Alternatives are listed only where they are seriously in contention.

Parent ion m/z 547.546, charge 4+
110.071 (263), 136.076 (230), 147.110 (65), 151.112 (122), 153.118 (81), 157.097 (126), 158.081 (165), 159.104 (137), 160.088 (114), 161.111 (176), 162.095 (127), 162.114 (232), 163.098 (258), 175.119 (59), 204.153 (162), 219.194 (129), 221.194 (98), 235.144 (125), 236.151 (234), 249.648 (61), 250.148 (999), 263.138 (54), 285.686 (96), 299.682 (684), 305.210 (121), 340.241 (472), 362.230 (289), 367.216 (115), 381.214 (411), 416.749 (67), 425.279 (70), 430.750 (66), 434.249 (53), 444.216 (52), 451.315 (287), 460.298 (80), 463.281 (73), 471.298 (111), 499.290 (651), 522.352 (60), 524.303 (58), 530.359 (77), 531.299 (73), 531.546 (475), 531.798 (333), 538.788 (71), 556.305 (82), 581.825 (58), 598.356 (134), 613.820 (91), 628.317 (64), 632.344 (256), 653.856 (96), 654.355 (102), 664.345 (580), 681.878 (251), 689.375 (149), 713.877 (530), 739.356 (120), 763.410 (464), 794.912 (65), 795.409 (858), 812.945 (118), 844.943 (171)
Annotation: 451.315 y(1) +K[+304.2054]; 425.279 y(4)(2+) +RIE; 556.305 y(6)(2+) +M[+15.9949]D; 613.820 y(7)(2+) +D; 664.345 y(8)(2+) +T; 713.877 y(9)(2+) +V; 795.409 y(10)(2+) +Y; 844.943 y(11)(2+) +V; 362.230 b(1) +[+304.2054]-G; 499.290 b(2) +H; 250.148 b(2)(2+); 598.356 b(3) +V; 299.682 b(3)(2+); 381.214 b(4)(2+) +Y; 430.750 b(5)(2+) +V; 538.788 b(7)(2+) +TD; 524.303 y(6)-64(2+); 632.344 y(8)-64(2+); 681.878 y(9)-64(2+); 763.410 y(10)-64(2+); 812.945 y(11)-64(2+); 739.356 b(10)-17(2+); 471.298 a(2); 531.546 precursor-64(4+); 235.144 int. VY-28; 263.138 int. VY; 110.071 imm. H; 136.076 imm. Y; 305.210 intact tag; 531.798 precursor-64(4+) M+1
Sequence: [+304.2054]-GHVYVTDM[+15.9949]DRIEK[+304.2054] [confident]
Elemental formula: C81[13C]14H155N25[15N]2O29S; Share of listed intensity explained: 69%; Bond coverage: 9 of 12; Source protein: E1 ubiquitin-activating enzyme (hUba1, B7G3Z1); Residues whose order the peaks leave open: M8-D9, R10-E12

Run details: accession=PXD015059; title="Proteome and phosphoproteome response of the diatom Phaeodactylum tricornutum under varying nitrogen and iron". Source species: Phaeodactylum tricornutum. Sample conditions: material: cells. Digest: trypsin. Acquisition was done on LTQ Orbitrap Velos.